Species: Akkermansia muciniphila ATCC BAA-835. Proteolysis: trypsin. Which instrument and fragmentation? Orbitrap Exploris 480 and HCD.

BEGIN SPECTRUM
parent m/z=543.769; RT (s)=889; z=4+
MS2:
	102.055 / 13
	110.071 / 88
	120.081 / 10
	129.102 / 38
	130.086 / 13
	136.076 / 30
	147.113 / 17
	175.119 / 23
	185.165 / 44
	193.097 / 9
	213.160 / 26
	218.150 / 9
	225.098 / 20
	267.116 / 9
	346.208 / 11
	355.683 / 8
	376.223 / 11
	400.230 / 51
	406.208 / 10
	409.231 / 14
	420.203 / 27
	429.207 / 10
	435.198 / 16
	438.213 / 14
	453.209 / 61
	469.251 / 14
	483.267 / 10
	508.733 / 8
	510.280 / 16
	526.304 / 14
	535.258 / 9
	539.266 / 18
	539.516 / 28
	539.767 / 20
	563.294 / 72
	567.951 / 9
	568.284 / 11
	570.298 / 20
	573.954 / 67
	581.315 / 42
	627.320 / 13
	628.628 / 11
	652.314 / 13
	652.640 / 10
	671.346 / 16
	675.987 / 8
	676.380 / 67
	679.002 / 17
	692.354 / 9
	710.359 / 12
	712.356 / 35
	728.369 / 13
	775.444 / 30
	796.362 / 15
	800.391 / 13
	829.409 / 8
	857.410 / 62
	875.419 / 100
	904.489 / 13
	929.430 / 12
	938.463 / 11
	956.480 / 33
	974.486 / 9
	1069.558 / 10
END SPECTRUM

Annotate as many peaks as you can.
147.113: y1
218.150: y2
346.208: y4
483.267: y5
570.298: y6
671.346: y7
800.391: y8
929.430: y9
573.954: y15+++
974.486: y17++
679.002: y18+++
225.098: b2
453.209: b4
508.733: b8++
628.628: b16+++
675.987: b18+++
129.102: y1-H2O
130.086: y1-NH3
435.198: b4-H2O
539.266: parent-H2O++++
539.516: parent-NH3++++
102.055: E immonium
110.071: H immonium
120.081: F immonium
539.767: parent-NH3++++ iso1

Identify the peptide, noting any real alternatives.
HSLDMRFEKVEETSHGAAK, near certain
Likely interfering peptide: IVYMATPHR (2+, m/z 544.29): y1 175.119, b2 213.160, b3 376.223, y3 409.231, y4 510.280, y5 581.315, y6 712.356, y7 875.419